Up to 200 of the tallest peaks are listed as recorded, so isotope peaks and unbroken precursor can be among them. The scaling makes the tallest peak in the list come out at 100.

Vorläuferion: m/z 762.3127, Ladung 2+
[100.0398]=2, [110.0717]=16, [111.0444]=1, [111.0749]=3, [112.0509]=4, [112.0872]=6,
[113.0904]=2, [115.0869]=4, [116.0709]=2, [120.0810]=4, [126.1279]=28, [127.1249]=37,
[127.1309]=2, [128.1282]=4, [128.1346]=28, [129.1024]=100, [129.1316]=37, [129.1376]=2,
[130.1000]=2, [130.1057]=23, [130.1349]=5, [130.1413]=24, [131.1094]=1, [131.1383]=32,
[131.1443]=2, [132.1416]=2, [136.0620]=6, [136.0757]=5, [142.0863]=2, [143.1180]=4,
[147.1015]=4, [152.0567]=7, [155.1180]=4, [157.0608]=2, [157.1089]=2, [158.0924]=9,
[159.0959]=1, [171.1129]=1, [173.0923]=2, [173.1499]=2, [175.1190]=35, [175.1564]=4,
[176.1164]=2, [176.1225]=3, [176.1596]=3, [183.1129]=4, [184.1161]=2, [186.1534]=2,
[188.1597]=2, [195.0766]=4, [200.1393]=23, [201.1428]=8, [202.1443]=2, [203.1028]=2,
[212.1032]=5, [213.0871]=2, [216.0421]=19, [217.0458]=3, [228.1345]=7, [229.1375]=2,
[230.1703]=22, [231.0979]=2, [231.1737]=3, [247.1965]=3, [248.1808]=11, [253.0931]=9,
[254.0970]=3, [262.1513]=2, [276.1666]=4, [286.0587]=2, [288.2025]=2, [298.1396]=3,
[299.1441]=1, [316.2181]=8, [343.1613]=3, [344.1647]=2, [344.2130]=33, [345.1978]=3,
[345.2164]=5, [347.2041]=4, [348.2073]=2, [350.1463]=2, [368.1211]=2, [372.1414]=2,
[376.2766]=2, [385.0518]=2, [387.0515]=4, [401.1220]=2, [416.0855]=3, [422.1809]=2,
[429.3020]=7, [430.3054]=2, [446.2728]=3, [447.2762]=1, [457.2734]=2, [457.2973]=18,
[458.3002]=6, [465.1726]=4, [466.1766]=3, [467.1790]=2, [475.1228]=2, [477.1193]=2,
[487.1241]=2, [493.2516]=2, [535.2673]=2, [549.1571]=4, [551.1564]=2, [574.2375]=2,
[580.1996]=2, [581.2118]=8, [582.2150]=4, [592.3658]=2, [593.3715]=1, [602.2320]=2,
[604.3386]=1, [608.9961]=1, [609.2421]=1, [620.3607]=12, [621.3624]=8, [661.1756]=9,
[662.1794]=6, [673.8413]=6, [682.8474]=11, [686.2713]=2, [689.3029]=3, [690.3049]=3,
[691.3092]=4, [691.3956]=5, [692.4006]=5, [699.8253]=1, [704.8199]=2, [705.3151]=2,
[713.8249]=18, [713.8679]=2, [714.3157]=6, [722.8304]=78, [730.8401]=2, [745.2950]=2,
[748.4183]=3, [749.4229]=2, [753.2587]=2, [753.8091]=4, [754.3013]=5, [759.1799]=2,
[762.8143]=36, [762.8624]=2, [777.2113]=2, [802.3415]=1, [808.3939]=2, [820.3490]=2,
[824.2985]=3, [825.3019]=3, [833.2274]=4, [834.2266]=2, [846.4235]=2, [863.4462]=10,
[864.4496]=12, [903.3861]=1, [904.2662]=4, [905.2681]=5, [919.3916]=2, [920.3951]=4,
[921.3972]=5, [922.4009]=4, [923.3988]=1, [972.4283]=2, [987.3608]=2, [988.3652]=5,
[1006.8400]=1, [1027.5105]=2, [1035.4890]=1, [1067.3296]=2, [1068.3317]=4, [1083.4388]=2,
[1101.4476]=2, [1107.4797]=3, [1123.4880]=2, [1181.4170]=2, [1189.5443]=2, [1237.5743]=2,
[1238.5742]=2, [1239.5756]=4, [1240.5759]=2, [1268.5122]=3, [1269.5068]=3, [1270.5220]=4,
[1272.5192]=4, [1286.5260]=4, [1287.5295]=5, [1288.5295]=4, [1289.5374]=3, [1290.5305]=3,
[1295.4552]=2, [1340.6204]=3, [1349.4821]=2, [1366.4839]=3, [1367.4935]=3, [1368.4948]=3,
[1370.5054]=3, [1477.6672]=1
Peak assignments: y1+ +R (175.1190), y3+ +Y(ph)Y(ph) (661.1756), y5+ +GD (833.2274), y6+ +A (904.2662), y7+ +Y (1067.3296), b1+ +(tmt)-N (344.2130), b2+ +L (457.2973), b3+ +Y (620.3607), b4+ +A (691.3956), b5+ +G (748.4183), b6+ +D (863.4462), y1-H2O+ (157.1089), y1-NH3+ (158.0924), y2-NH3+ (401.1220), y4-NH3+ (759.1799), b6-NH3+ (846.4235), a1+ (316.2181), a2+ (429.3020), a3+ (592.3658), int. GDY(ph) (416.0855), int. AGDY(ph) (487.1241), imm(R-NH3) (112.0872), imm(Y) (136.0757), imm(Y(ph)) (216.0421), whole tag (230.1703), tag reporter (126.1279), tag reporter (127.1249), tag reporter (127.1309), tag reporter (128.1282), tag reporter (128.1346), tag reporter (129.1316), tag reporter (129.1376), tag reporter (130.1349), tag reporter (130.1413), tag reporter (131.1383), tag reporter (131.1443), tag reporter isotope (132.1416), y1-NH3+ isotope (159.0959), y1+ isotope (176.1225), imm(Y(ph)) isotope (217.0458), whole tag isotope (231.1737), b1+ isotope (345.2164), a2+ isotope (430.3054), b2+ isotope (458.3002), a3+ isotope (593.3715), b3+ isotope (621.3624), y3+ isotope (662.1794), b5+ isotope (749.4229), y5+ isotope (834.2266)
Proposed peptides:
1. (tmt)-NLYAGDY(ph)Y(ph)R	0.99
Modifications: a TMT 6/10/11-plex tag on the N-terminus, phosphorylation on Y7 and phosphorylation on Y8
Elemental formula: C60[13C]4H93N14[15N]O24P2
Theoretical neutral mass: 1522.6098 Da
Error: +0.7 ppm
Bonds covered: 7 of 8
Protein match: Epithelial discoidin domain-containing receptor 1 (DDR1, Q08345)
Position in protein: 790-798
Species: Homo sapiens
Measured neutral mass: 1522.611 Da

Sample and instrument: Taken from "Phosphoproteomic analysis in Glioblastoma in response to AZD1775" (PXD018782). The sample was sourced from Homo sapiens. Recorded for this sample: strain: patient-derived xenograft line GBM84; material: glioblastoma xenograft tumour tissue; health: glioblastoma; method: TMT6plex labelling. Cleavage enzyme: trypsin. Fragmented using HCD.